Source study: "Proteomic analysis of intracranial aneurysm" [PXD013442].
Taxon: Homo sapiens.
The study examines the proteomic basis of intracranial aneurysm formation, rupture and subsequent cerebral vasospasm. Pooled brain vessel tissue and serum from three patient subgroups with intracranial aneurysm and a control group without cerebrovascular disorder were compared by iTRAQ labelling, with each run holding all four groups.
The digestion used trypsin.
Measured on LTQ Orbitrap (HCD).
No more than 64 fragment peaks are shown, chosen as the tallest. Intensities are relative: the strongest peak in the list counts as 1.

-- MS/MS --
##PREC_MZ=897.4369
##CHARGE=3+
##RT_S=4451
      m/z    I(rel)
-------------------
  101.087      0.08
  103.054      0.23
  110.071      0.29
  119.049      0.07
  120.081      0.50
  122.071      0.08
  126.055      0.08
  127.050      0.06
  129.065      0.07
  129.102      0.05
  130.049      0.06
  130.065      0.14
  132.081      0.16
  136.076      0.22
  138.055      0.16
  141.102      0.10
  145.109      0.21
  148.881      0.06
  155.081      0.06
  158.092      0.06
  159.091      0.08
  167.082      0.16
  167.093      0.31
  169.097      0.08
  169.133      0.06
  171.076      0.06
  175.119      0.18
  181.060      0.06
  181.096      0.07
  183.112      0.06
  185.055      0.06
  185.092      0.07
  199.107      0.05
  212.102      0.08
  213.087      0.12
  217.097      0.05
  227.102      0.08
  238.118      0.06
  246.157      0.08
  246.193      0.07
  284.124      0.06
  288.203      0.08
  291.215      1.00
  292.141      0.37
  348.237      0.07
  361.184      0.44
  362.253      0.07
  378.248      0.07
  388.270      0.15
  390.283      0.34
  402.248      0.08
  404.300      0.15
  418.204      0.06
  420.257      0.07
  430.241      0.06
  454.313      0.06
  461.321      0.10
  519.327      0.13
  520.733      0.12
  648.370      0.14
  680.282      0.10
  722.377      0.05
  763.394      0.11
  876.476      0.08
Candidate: [+144.1021]-TDPH[+57.0215]LC[+57.0215]DFLETHFLDEEVK[+144.1021]
Chance of being right: 0.60
Next best: [+144.1021]-TDPHLC[+57.0215]D[+57.0215]FLETHFLDEEVK[+144.1021], probability 0.05
Too few site-determining ions to place the modification firmly.
Observed mass: 2689.289 Da
Peaks accounted for for the leading candidate: y1 at 291.215, y2 at 390.283, y3 at 519.327, y4 at 648.370, y5 at 763.394, y6 at 876.476, b1 at 246.157, b2 at 361.184, b7²⁺ at 520.733, a3 at 430.241, internal-PH[+57.0215]LC[+57.0215]D at 680.282, immonium H at 110.071, immonium F at 120.081, whole tag at 145.109